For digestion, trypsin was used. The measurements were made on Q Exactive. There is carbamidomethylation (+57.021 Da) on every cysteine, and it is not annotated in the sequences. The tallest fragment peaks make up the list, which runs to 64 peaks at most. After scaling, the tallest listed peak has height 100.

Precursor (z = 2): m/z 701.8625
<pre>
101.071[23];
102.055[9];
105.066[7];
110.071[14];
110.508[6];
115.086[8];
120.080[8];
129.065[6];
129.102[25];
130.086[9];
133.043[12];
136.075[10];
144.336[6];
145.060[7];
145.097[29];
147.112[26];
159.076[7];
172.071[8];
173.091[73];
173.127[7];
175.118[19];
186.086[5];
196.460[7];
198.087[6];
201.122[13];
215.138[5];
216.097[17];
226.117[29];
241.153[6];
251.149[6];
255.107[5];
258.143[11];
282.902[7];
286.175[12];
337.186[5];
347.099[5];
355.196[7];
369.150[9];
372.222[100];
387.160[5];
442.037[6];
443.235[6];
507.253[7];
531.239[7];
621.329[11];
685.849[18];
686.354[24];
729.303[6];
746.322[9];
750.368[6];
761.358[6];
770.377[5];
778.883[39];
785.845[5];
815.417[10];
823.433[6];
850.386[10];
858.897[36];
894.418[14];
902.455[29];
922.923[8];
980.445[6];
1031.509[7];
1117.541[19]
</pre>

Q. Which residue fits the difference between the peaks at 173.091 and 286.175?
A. Between the peaks lies a gap of 113.084, matching leucine or isoleucine (L/I), for which the residue mass is 113.084.

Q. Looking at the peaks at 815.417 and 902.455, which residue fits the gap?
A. The gap is 87.038, which matches serine (S), residue mass 87.032.

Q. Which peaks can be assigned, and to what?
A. 372.22 -> y3, 173.09 -> b2, 902.46 -> y8, 145.10 -> a2, 147.11 -> y1, 129.10 -> y1-H2O, 101.07 -> imm(Q), 1117.54 -> y10, 286.18 -> b3, 258.14 -> y2-NH3, 815.42 -> y7, 130.09 -> y1-NH3, 355.20 -> b4-H2O

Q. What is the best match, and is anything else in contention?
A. TALSQSDTNIPQK [99%]

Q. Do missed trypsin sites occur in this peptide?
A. It has none.

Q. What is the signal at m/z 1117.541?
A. mz=1117.541; ion=y10; description=the last 10 residues (SQSDTNIPQK), charge 1+

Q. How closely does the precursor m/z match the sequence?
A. From the calculated m/z, 701.8623, an error of +0.3 ppm follows.